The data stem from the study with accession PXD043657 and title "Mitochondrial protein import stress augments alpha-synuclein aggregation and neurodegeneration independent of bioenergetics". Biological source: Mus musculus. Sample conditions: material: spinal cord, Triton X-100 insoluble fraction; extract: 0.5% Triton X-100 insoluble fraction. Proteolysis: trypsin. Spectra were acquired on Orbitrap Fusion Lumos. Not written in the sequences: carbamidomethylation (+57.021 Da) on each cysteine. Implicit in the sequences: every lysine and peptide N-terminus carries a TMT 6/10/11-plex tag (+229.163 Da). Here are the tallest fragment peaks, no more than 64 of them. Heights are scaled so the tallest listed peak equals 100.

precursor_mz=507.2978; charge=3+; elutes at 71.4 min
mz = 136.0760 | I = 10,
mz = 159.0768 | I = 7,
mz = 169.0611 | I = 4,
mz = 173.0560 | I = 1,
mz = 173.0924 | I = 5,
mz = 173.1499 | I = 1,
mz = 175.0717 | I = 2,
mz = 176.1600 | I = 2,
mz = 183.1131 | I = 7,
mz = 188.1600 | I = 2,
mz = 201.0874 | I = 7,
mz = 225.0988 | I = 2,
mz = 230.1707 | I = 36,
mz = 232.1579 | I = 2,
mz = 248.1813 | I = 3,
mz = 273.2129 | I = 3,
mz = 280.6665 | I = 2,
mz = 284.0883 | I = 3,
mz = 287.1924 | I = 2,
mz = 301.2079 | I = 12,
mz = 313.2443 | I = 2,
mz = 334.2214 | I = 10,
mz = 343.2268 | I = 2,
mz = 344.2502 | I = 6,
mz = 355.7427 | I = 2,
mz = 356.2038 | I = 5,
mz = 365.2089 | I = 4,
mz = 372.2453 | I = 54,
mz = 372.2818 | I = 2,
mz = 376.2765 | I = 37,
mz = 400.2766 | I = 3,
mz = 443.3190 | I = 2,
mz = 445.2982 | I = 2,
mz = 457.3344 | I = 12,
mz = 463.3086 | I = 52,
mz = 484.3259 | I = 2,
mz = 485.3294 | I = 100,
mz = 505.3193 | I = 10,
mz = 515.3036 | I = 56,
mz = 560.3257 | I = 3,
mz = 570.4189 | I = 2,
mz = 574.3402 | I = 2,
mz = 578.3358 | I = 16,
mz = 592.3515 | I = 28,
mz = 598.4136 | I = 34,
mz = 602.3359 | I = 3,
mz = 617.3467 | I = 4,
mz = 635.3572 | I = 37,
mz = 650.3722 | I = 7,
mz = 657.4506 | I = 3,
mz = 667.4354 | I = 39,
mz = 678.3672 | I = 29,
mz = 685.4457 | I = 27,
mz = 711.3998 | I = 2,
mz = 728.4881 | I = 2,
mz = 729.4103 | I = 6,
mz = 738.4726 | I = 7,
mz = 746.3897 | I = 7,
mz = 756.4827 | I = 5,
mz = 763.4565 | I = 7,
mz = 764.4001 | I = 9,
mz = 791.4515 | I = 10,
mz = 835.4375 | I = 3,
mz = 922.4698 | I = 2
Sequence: AAIISAEGDSK
Confidence: 99%
Other contenders: -
Mods: only the fixed ones
Calculated monoisotopic mass: 1518.8659 Da
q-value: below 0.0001
From protein: Prohibitin 1 (Phb1, P67778)
Position in protein: 209-219
Protein's organism: Mus musculus
Neutral mass: 1518.872 Da
Order not fixed by the main ion series: none
Assigned peaks:
ion	m/z
y1	376.2765
y2	463.3086
y2++	232.1579
y3	578.3358
y4	635.3572
y5	764.4001
y6	835.4375
y7	922.4698
b1	301.2079
b2	372.2453
b3	485.3294
b4	598.4136
b5	685.4457
b6	756.4827
y2-H2O	445.2982
y3-H2O	560.3257
y3-H2O++	280.6665
y4-H2O	617.3467
y5-H2O	746.3897
b5-H2O	667.4354
b6-H2O	738.4726
a1	273.2129
a2	344.2502
a3	457.3344
a4	570.4189
a5	657.4506
a6	728.4881
internal SA	159.0768
internal GD	173.0560
internal AE-CO	173.0924
internal AE	201.0874
whole tag	230.1707